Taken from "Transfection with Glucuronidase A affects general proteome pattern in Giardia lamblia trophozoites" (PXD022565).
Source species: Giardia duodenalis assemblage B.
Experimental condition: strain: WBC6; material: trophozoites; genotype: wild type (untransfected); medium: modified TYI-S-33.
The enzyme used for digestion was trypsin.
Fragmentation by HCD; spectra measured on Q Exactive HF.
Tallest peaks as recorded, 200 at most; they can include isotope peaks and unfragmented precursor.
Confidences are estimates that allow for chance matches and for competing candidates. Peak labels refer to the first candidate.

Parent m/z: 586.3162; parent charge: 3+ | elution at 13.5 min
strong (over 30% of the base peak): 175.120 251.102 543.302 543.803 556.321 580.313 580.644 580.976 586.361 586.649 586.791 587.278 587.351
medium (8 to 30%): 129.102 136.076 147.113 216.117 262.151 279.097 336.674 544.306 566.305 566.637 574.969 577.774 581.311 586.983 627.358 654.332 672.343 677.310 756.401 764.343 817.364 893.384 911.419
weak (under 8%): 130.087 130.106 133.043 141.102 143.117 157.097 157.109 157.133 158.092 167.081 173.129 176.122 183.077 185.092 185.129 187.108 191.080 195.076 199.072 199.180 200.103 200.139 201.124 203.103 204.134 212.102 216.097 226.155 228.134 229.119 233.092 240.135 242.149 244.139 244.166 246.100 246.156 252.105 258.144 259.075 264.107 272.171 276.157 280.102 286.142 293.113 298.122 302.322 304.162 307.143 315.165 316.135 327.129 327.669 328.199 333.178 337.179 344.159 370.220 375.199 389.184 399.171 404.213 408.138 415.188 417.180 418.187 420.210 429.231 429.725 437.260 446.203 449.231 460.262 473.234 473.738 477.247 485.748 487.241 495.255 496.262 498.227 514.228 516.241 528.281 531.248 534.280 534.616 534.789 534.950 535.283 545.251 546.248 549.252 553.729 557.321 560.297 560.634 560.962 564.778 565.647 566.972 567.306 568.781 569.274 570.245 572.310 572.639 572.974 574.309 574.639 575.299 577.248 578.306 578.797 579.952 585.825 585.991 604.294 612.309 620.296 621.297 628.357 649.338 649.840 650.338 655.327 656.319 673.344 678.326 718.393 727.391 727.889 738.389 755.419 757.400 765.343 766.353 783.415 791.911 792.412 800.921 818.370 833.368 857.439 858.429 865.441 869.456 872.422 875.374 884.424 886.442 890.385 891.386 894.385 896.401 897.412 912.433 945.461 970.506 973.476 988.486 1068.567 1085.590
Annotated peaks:
- a2, 129.102
- a2 13C, 130.106
- b2, 157.097
- y1-H2O, 157.109
- y1-NH3, 158.092
- y1, 175.120
- y1 13C, 176.122
- y2, 304.162
- y5-H2O^2+, 327.669
- y5^2+, 336.674
- y5^2+ 13C, 337.179
- b4, 370.220
- b8^2+, 437.260
- y3, 460.262
- internal PDRE, 498.227
- b10-NH3^2+, 534.789
- b10^2+, 543.302
- b10^2+ 13C, 543.803
- b10^2+ 13C2, 544.306
- precursor-H2O^3+, 580.313
- precursor-NH3^3+, 580.644
- precursor-NH3^3+ 13C, 580.976
- precursor-NH3^3+ 13C2, 581.311
- b12^2+, 649.338
- b12^2+ 13C, 649.840
- b12^2+ 13C2, 650.338
- y5-H2O, 654.332
- y5, 672.343
- y5 13C, 673.344
- b13-H2O^2+, 718.393
- b13^2+, 727.391
- b13^2+ 13C, 727.889
- b14^2+, 791.911
- y13-NH3^2+, 792.412
- y13^2+, 800.921
- y7, 884.424
- b10-NH3, 1068.567
- b10, 1085.590
Candidate peptides:
  VGGRHPLRPDPDRER	90%
Elemental formula: C73H121N29O22
Matched intensity: 29%
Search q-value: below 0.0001
Observed mass: 1755.927 Da
Stretches of unproven order: V1-G2, G3-R4, H5-R8, P9-D10, P11-D12
Probable second peptide in the scan: TTTNQAPAGGVR, charge 2, m/z 586.81; its peaks: b2 203.103, b5 546.248, y6 556.321, y7 627.358, y8 755.419, y9 869.456, y10 970.506